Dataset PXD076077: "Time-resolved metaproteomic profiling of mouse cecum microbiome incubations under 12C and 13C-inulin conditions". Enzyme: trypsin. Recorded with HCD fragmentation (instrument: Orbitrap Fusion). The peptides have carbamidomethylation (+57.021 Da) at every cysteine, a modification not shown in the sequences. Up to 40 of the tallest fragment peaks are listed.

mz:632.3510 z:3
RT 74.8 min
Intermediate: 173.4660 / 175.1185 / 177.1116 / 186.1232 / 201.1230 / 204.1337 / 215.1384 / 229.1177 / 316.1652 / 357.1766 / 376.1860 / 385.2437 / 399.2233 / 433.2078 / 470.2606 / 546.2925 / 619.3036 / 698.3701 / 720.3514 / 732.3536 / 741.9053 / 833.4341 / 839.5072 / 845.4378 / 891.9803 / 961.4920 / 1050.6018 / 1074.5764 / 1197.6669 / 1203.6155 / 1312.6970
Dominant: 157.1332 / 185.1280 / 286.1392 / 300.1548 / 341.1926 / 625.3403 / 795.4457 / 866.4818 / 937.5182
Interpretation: IADLGIDFLAAGIGNIHGK (99%)
Modified residues: none
Intensity explained: 75%
Backbone bonds with an ion: 13 of 18
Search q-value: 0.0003
Neutral mass: 1894.031 Da
Residues whose order the peaks leave open: I1-A2, G12-I13, G14-I16, G18-K19
Peak identities:
157.1332,a2
185.1280,b2
186.1232,y2-H2O
201.1230,internal-DL-CO
204.1337,y2
229.1177,internal-DL
286.1392,internal-DLG
300.1548,b3
341.1926,y3
357.1766,internal-ADLG
376.1860,internal-IDF
399.2233,internal-DLGI
433.2078,internal-GIDF
470.2606,b5
625.3403,y6
698.3701,b7
741.9053,y15^2
795.4457,y8
845.4378,b8
866.4818,y9
937.5182,y10
1050.6018,y11
1197.6669,y12
1312.6970,y13